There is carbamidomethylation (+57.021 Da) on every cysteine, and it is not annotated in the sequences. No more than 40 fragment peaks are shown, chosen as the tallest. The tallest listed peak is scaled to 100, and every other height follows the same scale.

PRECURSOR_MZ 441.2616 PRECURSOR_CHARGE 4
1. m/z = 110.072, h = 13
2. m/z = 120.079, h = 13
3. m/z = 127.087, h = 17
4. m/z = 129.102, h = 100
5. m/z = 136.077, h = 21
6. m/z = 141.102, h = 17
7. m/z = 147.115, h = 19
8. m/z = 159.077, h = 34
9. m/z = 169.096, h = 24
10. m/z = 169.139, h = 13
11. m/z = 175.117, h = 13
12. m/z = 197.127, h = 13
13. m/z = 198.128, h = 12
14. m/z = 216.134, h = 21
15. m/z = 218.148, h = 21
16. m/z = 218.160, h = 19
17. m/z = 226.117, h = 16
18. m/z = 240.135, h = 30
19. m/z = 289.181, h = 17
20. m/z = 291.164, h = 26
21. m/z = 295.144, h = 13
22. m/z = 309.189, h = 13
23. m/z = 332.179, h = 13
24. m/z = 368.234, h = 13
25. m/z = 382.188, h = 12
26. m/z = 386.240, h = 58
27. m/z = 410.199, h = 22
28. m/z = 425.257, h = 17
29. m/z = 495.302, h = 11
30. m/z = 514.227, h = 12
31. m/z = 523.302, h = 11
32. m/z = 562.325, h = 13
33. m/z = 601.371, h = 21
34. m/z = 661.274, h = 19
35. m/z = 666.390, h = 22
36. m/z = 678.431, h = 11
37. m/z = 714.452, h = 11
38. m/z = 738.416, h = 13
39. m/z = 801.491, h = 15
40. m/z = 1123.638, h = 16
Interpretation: DAPVKKPAGPSISKPAAK (prob. 90%)
Modified residues: none; Formula: C79H136N22O23; Calculated monoisotopic mass: 1761.0149 Da; Precursor error: +1.4 ppm; Matched intensity: 44%; Bonds covered: 7 of 17; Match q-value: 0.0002; Taxon: Mus musculus; Neutral mass: 1761.017 Da
Marked peaks:
1. m/z = 110.072, h = 13, id = none
2. m/z = 120.079, h = 13, id = none
3. m/z = 127.087, h = 17, id = none
4. m/z = 129.102, h = 100, id = y1-H2O
5. m/z = 136.077, h = 21, id = none
6. m/z = 141.102, h = 17, id = none
7. m/z = 147.115, h = 19, id = y1
8. m/z = 159.077, h = 34, id = a2
9. m/z = 169.096, h = 24, id = none
10. m/z = 169.139, h = 13, id = none
11. m/z = 175.117, h = 13, id = none
12. m/z = 197.127, h = 13, id = none
13. m/z = 198.128, h = 12, id = none
14. m/z = 216.134, h = 21, id = none
15. m/z = 218.148, h = 21, id = y2
16. m/z = 218.160, h = 19, id = none
17. m/z = 226.117, h = 16, id = internal PAG
18. m/z = 240.135, h = 30, id = internal PAA
19. m/z = 289.181, h = 17, id = none
20. m/z = 291.164, h = 26, id = none
21. m/z = 295.144, h = 13, id = none
22. m/z = 309.189, h = 13, id = none
23. m/z = 332.179, h = 13, id = none
24. m/z = 368.234, h = 13, id = none
25. m/z = 382.188, h = 12, id = none
26. m/z = 386.240, h = 58, id = y4
27. m/z = 410.199, h = 22, id = none
28. m/z = 425.257, h = 17, id = none
29. m/z = 495.302, h = 11, id = none
30. m/z = 514.227, h = 12, id = none
31. m/z = 523.302, h = 11, id = none
32. m/z = 562.325, h = 13, id = y12^2
33. m/z = 601.371, h = 21, id = y6
34. m/z = 661.274, h = 19, id = none
35. m/z = 666.390, h = 22, id = none
36. m/z = 678.431, h = 11, id = none
37. m/z = 714.452, h = 11, id = y7
38. m/z = 738.416, h = 13, id = none
39. m/z = 801.491, h = 15, id = y8
40. m/z = 1123.638, h = 16, id = y12

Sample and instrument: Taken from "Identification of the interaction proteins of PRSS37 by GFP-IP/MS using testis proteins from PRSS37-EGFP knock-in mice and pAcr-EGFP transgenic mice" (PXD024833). organism=Mus musculus. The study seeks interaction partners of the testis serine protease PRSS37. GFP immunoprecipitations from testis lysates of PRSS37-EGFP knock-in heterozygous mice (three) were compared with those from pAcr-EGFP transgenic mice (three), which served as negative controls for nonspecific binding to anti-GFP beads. Recorded for this sample: material: testis; genotype: pAcr-EGFP transgenic; extract: anti-GFP immunoprecipitation. Cleaved with trypsin. The measurements were made on TripleTOF 5600.